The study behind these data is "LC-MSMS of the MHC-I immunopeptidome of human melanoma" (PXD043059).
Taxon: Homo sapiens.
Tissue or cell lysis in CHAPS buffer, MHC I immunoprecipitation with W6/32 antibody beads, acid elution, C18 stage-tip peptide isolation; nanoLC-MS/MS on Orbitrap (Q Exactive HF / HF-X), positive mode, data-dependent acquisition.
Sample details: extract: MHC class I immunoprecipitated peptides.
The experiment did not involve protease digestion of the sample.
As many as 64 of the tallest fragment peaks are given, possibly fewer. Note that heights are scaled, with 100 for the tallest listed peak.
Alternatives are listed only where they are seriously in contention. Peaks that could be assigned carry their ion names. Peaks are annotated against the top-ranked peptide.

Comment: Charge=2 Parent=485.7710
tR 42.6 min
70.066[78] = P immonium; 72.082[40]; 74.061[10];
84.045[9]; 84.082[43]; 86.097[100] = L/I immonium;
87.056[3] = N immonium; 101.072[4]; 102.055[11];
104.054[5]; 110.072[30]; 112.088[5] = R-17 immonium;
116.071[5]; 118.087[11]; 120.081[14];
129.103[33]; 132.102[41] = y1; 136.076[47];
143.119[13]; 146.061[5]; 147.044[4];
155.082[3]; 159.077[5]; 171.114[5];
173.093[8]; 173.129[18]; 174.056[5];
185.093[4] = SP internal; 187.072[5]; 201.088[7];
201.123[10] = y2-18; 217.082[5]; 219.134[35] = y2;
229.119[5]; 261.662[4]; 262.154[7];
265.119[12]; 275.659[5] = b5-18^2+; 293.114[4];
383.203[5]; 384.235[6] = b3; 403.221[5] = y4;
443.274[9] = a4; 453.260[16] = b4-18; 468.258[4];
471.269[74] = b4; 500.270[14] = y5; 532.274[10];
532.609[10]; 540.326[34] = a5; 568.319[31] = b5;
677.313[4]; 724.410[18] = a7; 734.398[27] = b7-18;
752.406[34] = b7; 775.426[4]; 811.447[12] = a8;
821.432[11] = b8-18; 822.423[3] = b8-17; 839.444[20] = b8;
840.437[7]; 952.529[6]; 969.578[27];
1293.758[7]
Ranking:
- RLNSPPSSI	99%
Chemical formula: C41H71N13O14 | Monoisotopic mass: 969.5243 Da | Mass error: +3.2 ppm | Matched intensity: 56% | Bond coverage: 5 of 8 | Source protein: Fibronectin type III domain-containing protein 3B (FNDC3B, Q53EP0) | Position in protein: 205-213 | Taxon: Homo sapiens | Precursor neutral mass: 969.527 Da | Stretches of unproven order: R1-N3, P6-S7